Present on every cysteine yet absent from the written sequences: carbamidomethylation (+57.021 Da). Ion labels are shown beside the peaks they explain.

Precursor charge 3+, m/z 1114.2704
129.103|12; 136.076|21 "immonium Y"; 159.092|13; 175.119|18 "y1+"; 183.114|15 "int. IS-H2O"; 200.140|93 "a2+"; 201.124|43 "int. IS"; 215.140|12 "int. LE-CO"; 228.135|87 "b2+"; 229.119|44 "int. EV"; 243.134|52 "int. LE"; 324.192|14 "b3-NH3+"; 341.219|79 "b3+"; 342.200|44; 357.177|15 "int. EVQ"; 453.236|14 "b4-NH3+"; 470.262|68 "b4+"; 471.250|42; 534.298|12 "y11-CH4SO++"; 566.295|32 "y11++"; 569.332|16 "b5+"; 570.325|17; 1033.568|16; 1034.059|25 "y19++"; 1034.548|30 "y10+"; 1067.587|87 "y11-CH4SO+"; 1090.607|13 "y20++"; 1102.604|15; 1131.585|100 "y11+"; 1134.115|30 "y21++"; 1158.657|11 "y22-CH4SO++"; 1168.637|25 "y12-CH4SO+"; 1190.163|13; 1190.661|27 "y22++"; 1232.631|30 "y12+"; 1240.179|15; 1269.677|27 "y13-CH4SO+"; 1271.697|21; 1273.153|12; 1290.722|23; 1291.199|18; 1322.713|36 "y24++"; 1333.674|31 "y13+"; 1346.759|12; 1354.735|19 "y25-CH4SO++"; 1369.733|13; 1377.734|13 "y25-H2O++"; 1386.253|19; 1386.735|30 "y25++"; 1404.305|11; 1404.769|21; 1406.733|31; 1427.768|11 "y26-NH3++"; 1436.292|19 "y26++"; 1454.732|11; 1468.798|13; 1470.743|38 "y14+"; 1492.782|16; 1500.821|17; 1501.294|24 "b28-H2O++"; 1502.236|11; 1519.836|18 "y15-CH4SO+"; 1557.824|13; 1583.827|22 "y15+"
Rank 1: NLLEVQTYISILQ[+0.9840]QIIHTTPPASIVTSGM[+15.9949]R
Posterior probability: 50%
Lower-ranked matches: NLLEVQTYISILQQ[+0.9840]IIHTTPPASIVTSGM[+15.9949]R, probability 40%; NLLEVQTYISILQQIIHTTPPASIVTSGM[+15.9949]R as its M+1 isotope, probability 5%
Precursor neutral mass: 3339.789 Da

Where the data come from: Taxon: Homo sapiens. Conditions of this sample: material: lens fiber cells; extract: urea-soluble fraction. Protease used: trypsin. Acquisition details: instrument Q Exactive, fragmentation HCD.